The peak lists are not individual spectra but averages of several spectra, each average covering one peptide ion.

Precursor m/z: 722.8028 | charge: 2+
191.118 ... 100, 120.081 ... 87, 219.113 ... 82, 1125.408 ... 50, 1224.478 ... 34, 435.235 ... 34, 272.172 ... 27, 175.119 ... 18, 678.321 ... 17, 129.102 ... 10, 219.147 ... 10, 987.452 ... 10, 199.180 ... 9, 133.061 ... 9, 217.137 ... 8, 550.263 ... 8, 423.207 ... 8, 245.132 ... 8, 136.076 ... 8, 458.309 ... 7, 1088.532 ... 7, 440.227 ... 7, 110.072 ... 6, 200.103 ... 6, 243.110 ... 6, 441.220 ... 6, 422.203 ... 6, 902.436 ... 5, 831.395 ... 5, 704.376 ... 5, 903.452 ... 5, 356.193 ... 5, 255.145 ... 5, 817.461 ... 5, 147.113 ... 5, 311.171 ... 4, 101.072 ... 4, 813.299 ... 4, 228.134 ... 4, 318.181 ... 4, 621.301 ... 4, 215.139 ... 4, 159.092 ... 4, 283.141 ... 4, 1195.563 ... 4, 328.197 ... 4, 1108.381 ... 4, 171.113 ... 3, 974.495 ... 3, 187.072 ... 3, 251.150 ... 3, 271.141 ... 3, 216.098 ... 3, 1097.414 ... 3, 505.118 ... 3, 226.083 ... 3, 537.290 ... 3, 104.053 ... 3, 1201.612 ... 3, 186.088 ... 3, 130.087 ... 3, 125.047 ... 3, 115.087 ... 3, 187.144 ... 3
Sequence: AFVCNECGADYPR 0.99
Mods: none
Elemental formula: C61H89N17O20S2
Calculated monoisotopic mass: 1443.5911 Da
Intensity explained: 55%
Cleavages seen: 8 of 12
Organism: Escherichia coli
Stretches of unproven order: A1-F2, C4-C7
Assignments:
120.081 F immonium
136.076 Y immonium
175.119 y1
187.072 internal-AD
191.118 a2
219.113 b2
255.145 y2-NH3
272.172 y2
318.181 b3
435.235 y3
550.263 y4
621.301 y5
678.321 y6

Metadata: In terms of species, the sample is from Escherichia coli. The technique used to fragment the peptides was HCD.